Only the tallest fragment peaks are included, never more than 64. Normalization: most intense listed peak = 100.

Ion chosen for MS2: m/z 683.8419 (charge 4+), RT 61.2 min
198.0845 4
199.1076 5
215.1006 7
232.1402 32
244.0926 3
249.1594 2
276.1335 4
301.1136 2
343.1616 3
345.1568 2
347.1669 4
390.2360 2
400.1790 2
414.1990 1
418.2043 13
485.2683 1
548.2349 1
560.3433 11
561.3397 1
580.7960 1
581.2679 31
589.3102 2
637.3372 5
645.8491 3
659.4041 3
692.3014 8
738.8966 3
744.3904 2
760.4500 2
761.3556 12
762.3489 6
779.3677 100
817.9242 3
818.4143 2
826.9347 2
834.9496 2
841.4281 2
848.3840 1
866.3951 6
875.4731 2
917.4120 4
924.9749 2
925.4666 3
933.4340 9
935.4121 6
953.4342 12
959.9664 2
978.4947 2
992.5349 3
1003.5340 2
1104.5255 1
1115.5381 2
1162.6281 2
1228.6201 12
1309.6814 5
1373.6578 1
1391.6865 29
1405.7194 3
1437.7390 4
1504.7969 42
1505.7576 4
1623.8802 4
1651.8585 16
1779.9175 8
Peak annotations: int(PT) at 199.11 | b2 at 215.10 | y2 at 232.14 | int(DQ) at 244.09 | int(FQ) at 276.13 | int(DQG) at 301.11 | b3 at 343.16 | y3 at 347.17 | b4 at 400.18 | int(DQGL) at 414.20 | y4 at 418.20 | int(PTYAD) at 548.23 | y5 at 581.27 | b13-NH3++ at 744.39 | y7-H2O at 761.36 | y7-NH3 at 762.35 | y7 at 779.37 | b14-NH3++ at 817.92 | b8 at 841.43 | y8-H2O at 848.38 | y8 at 866.40 | b16-H2O++ at 924.97 | b16-NH3++ at 925.47 | y9-H2O at 935.41 | y9 at 953.43 | b9 at 978.49 | b10 at 1115.54 | b11 at 1228.62 | b12 at 1391.69 | b13 at 1504.80 | b14 at 1651.86 | b15 at 1779.92
Possible sequences:
#1 VDQGLSQLHHLYLFQSSPTYADGR (prob. 99%)
Mods: none
Formula: C122H182N34O38
Explained intensity: 78%
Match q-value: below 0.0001
From protein: Thiamine pyrophosphokinase (SMACR_05633, A0A8S8ZM02)
Position in protein: 186-209
Species: Sordaria macrospora
Measured neutral mass: 2731.338 Da
Stretches of unproven order: V1-D2, L5-L8, P18-T19, G23-R24
Further peaks fit a co-eluting peptide: KYYTVYDLGADTVGIATAK, 3+, precursor 683.69. Ions: y4 at 390.24 | y6 at 560.34 | y7 at 659.40 | y8 at 760.45 | b7 at 933.43 | y11 at 1003.53

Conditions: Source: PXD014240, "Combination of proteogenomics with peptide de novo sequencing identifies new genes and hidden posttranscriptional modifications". The sample material stems from Sordaria macrospora. Recorded for this sample: strain: R19027 (wild type); genotype: wild type; genome: PRJNA391581; material: mycelium; time: 7 days; medium: BMM liquid medium; method: trypsin digestion, pH 8. Digest: trypsin.